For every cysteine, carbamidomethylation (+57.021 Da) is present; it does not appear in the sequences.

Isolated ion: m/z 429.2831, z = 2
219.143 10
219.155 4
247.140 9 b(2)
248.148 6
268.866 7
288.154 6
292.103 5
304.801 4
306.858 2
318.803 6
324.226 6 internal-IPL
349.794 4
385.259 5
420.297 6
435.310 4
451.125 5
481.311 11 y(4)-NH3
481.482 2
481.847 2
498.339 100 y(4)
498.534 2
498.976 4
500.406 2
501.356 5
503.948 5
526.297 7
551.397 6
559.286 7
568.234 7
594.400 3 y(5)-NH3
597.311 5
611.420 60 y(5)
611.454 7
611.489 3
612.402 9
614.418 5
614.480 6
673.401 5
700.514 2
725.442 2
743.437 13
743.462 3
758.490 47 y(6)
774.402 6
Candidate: VFIPLIR - 0.55; else VFIPLLR - 0.30
Measured neutral mass: 856.552 Da

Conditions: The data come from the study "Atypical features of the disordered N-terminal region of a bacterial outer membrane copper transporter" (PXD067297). Biological source: Caulobacter vibrioides NA1000. Sample conditions: strain: NA1000; medium: PYE. The proteins were cleaved with trypsin. The instrument was timsTOF Pro.